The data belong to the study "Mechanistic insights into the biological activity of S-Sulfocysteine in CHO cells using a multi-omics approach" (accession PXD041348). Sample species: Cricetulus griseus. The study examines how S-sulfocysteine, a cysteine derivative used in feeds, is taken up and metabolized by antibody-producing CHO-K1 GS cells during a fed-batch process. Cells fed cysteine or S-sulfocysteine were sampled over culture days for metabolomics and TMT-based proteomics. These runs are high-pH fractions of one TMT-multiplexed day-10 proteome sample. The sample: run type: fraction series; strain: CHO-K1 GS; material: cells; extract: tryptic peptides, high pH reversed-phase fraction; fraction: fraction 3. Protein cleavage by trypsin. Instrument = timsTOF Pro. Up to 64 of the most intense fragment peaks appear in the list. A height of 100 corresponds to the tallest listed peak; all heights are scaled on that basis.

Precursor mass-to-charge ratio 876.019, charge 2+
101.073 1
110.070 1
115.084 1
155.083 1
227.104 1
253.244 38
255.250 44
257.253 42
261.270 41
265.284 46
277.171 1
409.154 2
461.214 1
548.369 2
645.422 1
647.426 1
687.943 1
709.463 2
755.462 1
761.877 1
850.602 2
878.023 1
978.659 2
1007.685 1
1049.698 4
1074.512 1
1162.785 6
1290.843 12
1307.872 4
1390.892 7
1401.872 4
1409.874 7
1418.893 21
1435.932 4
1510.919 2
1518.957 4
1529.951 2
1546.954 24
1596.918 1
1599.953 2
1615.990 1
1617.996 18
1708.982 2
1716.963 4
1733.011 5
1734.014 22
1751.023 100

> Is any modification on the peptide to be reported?
Yes, a TMTpro tag on the N-terminus and a TMTpro tag on K1.

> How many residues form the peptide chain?
10 residues in total.

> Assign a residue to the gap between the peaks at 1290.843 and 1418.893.
Difference 128.050, in line with glutamine (Q) (residue mass 128.059).

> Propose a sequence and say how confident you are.
(+304.21)-K(+304.21)IQALQQQAD
Certainty: very high

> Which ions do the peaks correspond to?
- b2, 850.602
- b3, 978.659
- b4, 1049.698
- b5, 1162.785
- b6, 1290.843
- b7-NH3, 1401.872
- b7, 1418.893
- a8, 1518.957
- b8, 1546.954
- b9, 1617.996
- p, 1751.023

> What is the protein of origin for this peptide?
Tropomyosin 4 (Tpm4, A0A8C2QIX5), residues 13 to 22.